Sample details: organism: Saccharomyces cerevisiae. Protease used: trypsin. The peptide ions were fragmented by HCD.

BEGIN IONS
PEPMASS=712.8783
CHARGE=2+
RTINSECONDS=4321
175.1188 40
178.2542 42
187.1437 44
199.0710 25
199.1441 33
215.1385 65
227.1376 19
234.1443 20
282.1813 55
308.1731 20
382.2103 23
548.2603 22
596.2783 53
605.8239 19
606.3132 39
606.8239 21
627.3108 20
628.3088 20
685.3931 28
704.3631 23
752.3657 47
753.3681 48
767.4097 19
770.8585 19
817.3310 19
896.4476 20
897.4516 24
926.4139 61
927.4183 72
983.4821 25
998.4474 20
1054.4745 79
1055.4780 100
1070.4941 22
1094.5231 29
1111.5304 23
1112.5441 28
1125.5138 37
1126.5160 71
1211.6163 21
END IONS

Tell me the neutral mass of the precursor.
Mass (neutral) 1423.742 Da, computed as (m/z − 1.00728) × 2.

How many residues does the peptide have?
It contains 12 residues.

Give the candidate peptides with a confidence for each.
TLVQSEHNILDR
Reliability: confident

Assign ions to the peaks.
215.1385	b2
187.1437	a2
175.1188	y1
1094.5231	y9-NH3
983.4821	y8
1111.5304	y9
704.3631	precursor-NH3++
896.4476	y7
767.4097	y6
605.8239	y10++

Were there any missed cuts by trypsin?
None present.

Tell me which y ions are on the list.
y1, y6, y7, y8, y9 and y10.

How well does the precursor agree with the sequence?
Taking 712.8782 as the calculated m/z, the error equals +0.1 ppm.

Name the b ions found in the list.
b2.